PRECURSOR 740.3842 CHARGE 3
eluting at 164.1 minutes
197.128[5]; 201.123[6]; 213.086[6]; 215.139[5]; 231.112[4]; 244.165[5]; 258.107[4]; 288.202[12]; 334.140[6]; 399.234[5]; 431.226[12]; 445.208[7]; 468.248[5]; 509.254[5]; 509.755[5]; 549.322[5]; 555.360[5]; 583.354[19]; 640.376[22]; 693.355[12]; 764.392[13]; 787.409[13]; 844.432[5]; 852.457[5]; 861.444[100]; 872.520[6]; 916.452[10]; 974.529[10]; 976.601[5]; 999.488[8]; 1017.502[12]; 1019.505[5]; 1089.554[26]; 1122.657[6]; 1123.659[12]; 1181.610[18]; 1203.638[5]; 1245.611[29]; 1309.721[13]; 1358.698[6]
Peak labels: 288.202 is y2+; 693.355 is y5+; 764.392 is y6+; 861.444 is y7+; 431.226 is y7++; 974.529 is y8+; 1089.554 is y9+; 399.234 is b3+; 583.354 is b5+; 640.376 is b6+; 787.409 is b7+; 916.452 is b8+; 1017.502 is b9+; 509.254 is b9++; 1245.611 is b11+; 1358.698 is b12+; 852.457 is b8-CH4SO+; 999.488 is b9-H2O+; 1181.610 is b11-CH4SO+; 555.360 is a5+; 197.128 is internal TI-H2O; 215.139 is internal TI; 445.208 is internal PAFE; 509.755 is b9++ isotope
Leading candidate: RLEALGM[Oxidation]ETIDIPAFEELR - confident
Mods: oxidation on M7; Theoretical neutral mass: 2218.1304 Da; Mass error: +0.2 ppm; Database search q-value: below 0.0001; Precursor neutral mass: 2218.131 Da; Residues whose order the peaks leave open: R1-E3, A4-L5, F15-E17, L18-R19

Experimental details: The sample was obtained from Chlorobaculum tepidum TLS. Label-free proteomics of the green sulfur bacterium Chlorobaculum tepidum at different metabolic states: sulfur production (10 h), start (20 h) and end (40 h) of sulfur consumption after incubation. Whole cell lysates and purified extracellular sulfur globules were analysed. Recorded for this sample: material: whole cell lysate; time: 20 hours post incubation. Proteins were proteolysed with trypsin. The fragmentation method was HCD.